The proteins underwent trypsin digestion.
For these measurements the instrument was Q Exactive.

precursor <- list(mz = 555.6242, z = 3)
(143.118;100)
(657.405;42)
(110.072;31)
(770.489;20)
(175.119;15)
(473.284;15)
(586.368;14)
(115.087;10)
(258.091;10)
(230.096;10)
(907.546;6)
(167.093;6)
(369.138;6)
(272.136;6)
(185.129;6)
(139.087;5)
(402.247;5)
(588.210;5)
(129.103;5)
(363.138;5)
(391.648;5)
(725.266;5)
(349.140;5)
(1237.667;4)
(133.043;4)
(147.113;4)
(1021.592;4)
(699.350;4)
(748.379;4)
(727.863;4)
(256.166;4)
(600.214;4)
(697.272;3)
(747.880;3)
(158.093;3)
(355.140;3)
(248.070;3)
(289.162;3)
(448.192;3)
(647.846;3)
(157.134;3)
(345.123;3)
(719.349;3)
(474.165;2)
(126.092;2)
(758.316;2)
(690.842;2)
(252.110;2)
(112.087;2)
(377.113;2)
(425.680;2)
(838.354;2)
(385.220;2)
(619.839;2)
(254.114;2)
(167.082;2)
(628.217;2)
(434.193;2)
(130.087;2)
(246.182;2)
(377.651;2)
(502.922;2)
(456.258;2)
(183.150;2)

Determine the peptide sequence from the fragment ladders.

Precursor record: m/z 555.6242 | charge 3+ | neutral mass 1663.851 Da.

We read the y series from the C-terminus, starting from water plus a proton (19.018):
y1 175.119: +156.101 = R
y2 289.162: +114.043 = N
y3 402.247: +113.085 = L/I
y4 473.284: +71.037 = A
y5 586.368: +113.084 = L/I
y6 657.405: +71.037 = A
y7 770.489: +113.084 = L/I
y8 907.546: +137.057 = H
y9 1021.592: +114.046 = N
y11 1237.667: +216.075 = perhaps D + T, or E + S (order unknown)
Last y -> MH+ (whole peptide): 427.19 = residues not identified by this step

From these steps alone: {427.19}{216.075}NHLALALNR. L is written for L/I.

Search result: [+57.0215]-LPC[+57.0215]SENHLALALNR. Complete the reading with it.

[+57.0215]-LPC[+57.0215] weighs 427.189, for the gap of 427.19.
SE weighs 216.075, for the gap of 216.075.
Whole peptide: calculated 1663.846 Da, measured 1663.851.

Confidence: very likely
Marked peaks:
110.072: imm. H
112.087: imm. R-NH3
133.043: imm. C(cam)
143.118: a1
157.134: int. LA-CO
158.093: y1-NH3
175.119: y1
185.129: int. LA
230.096: int. PC[+57.0215]-CO
248.070: int. C[+57.0215]S
252.110: int. NH
256.166: int. ALA
258.091: int. PC[+57.0215]
272.136: y2-NH3
289.162: y2
345.123: int. PC[+57.0215]S
377.113: int. C[+57.0215]SE
385.220: y3-NH3
402.247: y3
448.192: b7^2+
456.258: y4-NH3
473.284: y4
474.165: int. PC[+57.0215]SE
586.368: y5
588.210: int. PC[+57.0215]SEN
657.405: y6
690.842: y12-NH3^2+
699.350: y12^2+
725.266: int. PC[+57.0215]SENH
747.880: y13^2+
748.379: y13^2+ iso1
758.316: b6
770.489: y7
907.546: y8
1021.592: y9
1237.667: y11